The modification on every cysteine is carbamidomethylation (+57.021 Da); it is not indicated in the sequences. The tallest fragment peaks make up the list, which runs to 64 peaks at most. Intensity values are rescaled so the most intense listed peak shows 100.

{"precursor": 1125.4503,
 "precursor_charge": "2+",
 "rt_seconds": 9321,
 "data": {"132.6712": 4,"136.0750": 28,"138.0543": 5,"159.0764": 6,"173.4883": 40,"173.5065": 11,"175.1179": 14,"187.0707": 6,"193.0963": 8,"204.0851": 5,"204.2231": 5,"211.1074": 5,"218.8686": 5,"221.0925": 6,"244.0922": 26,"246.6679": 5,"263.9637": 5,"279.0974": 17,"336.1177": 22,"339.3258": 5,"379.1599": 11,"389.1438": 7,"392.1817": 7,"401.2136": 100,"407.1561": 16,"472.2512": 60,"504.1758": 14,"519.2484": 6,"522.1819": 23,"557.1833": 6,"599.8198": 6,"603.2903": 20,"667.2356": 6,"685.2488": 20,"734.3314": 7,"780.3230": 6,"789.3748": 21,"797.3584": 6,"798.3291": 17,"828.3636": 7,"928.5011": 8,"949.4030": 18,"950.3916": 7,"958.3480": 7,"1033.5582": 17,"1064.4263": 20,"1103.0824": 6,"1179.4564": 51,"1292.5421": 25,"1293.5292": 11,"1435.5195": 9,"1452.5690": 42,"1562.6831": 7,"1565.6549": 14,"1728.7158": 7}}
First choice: DAGYDYLCIDDCWMAPER - 99%
PTMs: only the fixed ones | Chemical formula: C96H136N24O33S3 | Monoisotopic mass: 2248.8864 Da | Mass error: -0.1 ppm | Backbone bonds with an ion: 15 of 17 | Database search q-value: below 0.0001 | Species: Mus musculus | Neutral mass: 2248.886 Da
Fragment matches: Imm-Y 136.0750, a2 159.0764, y1 175.1179, b2 187.0707, int GY-CO 193.0963, int GY 221.0925, b3 244.0922, int YD 279.0974, int GYD 336.1177, a4 379.1599, b4-H2O 389.1438, int DYL 392.1817, y3 401.2136, b4 407.1561, y4 472.2512, b5-H2O 504.1758, b5 522.1819, y5 603.2903, b6-H2O 667.2356, b6 685.2488, b7-H2O 780.3230, y6 789.3748, b7 798.3291, y7 949.4030, y8 1064.4263, y9 1179.4564, y10 1292.5421, y11 1452.5690, y12 1565.6549, y13 1728.7158

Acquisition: The sample was prepared from Mus musculus. Cleaved with trypsin. The instrument in this experiment was Orbitrap Fusion Lumos; ions were fragmented by HCD.